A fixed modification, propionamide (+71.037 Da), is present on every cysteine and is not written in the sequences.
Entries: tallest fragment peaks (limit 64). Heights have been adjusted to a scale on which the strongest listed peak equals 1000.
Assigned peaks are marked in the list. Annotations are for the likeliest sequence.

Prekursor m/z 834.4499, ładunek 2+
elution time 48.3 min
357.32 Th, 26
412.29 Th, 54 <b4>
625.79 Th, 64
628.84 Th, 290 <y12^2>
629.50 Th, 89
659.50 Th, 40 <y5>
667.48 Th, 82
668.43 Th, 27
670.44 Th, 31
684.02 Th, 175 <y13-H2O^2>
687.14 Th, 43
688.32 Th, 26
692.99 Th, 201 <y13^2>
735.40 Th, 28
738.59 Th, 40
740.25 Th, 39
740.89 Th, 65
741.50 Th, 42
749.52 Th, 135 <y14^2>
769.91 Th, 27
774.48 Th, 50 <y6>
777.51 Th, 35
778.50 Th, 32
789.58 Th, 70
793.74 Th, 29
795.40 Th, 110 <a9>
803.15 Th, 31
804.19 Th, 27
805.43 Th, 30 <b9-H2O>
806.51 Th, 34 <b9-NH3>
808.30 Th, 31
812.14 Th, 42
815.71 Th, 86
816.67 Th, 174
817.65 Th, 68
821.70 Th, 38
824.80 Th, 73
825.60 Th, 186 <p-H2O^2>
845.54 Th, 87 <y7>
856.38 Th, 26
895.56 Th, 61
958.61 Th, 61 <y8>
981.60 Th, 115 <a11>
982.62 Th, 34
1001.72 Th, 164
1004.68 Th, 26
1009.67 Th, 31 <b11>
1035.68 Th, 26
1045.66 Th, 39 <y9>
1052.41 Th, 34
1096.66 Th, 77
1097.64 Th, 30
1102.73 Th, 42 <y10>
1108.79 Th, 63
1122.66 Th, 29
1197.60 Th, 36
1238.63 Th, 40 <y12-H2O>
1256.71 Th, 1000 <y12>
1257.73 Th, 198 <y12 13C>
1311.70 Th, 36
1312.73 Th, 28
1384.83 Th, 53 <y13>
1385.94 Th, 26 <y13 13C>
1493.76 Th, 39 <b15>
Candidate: AVIQPGGSIADEEIIR (0.99)
Modifications: none
Calculated monoisotopic mass: 1666.8890 Da
Precursor error: -2.2 ppm
Bonds covered: 10 of 15
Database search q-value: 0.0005
Observed mass: 1666.885 Da

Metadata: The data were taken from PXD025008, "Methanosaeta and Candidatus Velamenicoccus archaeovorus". Recorded for this sample: run type: fraction series; organism: Methanosaeta and Candidatus Velamenicoccus archaeovorus (enrichment culture); material: cells; medium: methanogenic medium with limonene as carbon source; fraction: gel slice 10. The peptides come from proteins digested with trypsin. The spectra come from LTQ Orbitrap Velos, and fragmentation was by CID. Fragment tolerance: 0.5 m/z.